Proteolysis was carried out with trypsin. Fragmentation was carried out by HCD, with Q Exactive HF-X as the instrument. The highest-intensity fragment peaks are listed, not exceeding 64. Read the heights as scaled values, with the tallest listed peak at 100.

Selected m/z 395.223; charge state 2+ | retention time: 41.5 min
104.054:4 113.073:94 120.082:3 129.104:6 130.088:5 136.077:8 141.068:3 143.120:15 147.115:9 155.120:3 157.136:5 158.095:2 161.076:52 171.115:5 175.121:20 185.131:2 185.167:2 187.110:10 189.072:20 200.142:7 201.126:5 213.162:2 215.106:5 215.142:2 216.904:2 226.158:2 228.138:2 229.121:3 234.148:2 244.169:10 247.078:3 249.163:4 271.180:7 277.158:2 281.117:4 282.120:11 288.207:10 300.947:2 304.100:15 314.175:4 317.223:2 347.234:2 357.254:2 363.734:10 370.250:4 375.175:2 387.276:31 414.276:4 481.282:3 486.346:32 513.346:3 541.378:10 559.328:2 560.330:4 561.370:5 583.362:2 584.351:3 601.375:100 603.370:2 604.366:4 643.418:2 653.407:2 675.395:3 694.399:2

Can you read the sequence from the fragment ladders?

The neutral mass of the precursor (m/z 395.223, 2+) is 788.431 Da.

Stepping through the y ions from the C-terminus, beginning from water plus a proton (19.018):
y1 175.121: +156.103 = R
y2 288.207: +113.086 = L/I
y3 387.276: +99.069 = V
y4 486.346: +99.070 = V
y5 601.375: +115.029 = D
From the end of the y ladder to the whole peptide (MH+): 188.06 = perhaps G + M, or S + T (order unknown)

From a start of one proton (1.007), the b ions read from the N-terminal end:
b2 189.072: +188.065 = perhaps G + M, or S + T (order unknown)
b3 304.100: +115.028 = D

From these steps alone: <gap 188.065>DVVLR. Mass does not tell L from I, so L stands for either.

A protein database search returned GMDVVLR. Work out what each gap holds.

GM accounts for the 188.065 gap (calc. 188.062).
Whole peptide: calculated 788.421 Da, measured 788.431.

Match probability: 0.99
Ion assignments: 104.054 imm M; 158.095 y1-NH3; 161.076 a2; 175.121 y1; 185.167 internal-VL-CO; 187.110 internal-DV-CO; 189.072 b2; 213.162 internal-VL; 215.106 internal-DV; 247.078 internal-MD; 271.180 y2-NH3; 288.207 y2; 304.100 b3; 314.175 internal-DVV; 370.250 y3-NH3; 387.276 y3; 486.346 y4; 583.362 y5-H2O; 584.351 y5-NH3; 601.375 y5